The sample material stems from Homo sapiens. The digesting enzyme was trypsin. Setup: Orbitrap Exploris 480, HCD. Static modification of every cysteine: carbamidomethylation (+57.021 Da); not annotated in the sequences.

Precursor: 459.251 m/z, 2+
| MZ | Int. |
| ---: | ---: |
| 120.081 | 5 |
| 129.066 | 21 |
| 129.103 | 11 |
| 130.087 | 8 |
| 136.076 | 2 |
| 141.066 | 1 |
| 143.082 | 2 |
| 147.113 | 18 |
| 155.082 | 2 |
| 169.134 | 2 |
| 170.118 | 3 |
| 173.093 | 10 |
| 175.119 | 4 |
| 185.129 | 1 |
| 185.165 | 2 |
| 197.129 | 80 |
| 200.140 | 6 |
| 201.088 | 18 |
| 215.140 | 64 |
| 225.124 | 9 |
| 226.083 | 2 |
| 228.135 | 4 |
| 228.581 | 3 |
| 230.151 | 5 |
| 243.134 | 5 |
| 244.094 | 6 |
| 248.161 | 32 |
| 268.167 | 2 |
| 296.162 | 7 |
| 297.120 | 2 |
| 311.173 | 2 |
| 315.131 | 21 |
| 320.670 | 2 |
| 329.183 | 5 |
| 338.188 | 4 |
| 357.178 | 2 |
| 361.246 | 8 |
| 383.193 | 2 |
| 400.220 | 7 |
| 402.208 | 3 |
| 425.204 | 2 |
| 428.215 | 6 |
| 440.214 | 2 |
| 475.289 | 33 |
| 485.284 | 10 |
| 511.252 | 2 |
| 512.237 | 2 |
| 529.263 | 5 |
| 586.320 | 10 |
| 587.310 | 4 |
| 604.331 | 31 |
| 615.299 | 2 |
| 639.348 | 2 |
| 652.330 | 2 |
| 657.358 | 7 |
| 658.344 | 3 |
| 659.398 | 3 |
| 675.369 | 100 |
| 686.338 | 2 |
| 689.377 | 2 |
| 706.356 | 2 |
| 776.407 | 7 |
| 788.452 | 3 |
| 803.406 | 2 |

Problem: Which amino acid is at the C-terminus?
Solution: Lysine (K).

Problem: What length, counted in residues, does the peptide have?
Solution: It has 8 residues.

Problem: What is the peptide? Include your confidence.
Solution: EIAENITK (confidence 0.99)

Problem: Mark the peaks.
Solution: y(1)-H2O (129.103); y(1)-NH3 (130.087); y(1) (147.113); int AE-CO (173.093); int IA (185.129); int NI-CO (200.140); int AE (201.088); a(2) (215.140); b(2)-H2O (225.124); int EN-H2O (226.083); int NI (228.135); y(2)-H2O (230.151); b(2) (243.134); int EN (244.094); y(2) (248.161); b(3)-H2O (296.162); int AEN-H2O (297.120); int AEN (315.131); y(6)-H2O 2+ (329.183); y(6) 2+ (338.188); int ENI (357.178); y(3) (361.246); b(4)-H2O (425.204); int IAEN (428.215); y(4) (475.289); y(5)-H2O (586.320); y(5)-NH3 (587.310); y(5) (604.331); b(6)-H2O (652.330); y(6)-H2O (657.358); y(6)-NH3 (658.344); y(6) (675.369); y(7) (788.452)

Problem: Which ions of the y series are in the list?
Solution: y1, y2, y3, y4, y5, y6 and y7.